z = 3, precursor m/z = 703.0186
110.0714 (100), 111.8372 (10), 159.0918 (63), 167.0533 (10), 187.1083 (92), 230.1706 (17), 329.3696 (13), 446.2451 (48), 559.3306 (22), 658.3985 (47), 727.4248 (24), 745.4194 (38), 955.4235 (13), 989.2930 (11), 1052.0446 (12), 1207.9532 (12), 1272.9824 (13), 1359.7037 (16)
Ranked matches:
#1 (tmt)-SELVSWADGGQHSSIHPA, 0.90
Mods: a TMT 6/10/11-plex tag on the N-terminus | Chemical formula: C89[13C]4H140N25[15N]O30 | Backbone bonds with an ion: 4 of 17 | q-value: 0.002 | Protein match: Nucleoside diphosphate kinase, mitochondrial (NME4, O00746) | Position in protein: 170-187 | Measured neutral mass: 2106.034 Da | Peptide ends: one end was not made by the enzyme
Fragment annotation:
110.0714 100 imm H
111.8372 10 unknown
159.0918 63 imm W
167.0533 10 unknown
187.1083 92 y2
230.1706 17 cleaved tag
329.3696 13 unknown
446.2451 48 b2
559.3306 22 b3
658.3985 47 b4
727.4248 24 b5-H2O
745.4194 38 unknown
955.4235 13 unknown
989.2930 11 unknown
1052.0446 12 unknown
1207.9532 12 unknown
1272.9824 13 unknown
1359.7037 16 unknown

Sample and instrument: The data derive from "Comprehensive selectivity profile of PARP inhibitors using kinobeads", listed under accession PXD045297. The sample comes from Homo sapiens. Proteins were subjected to digestion with trypsin.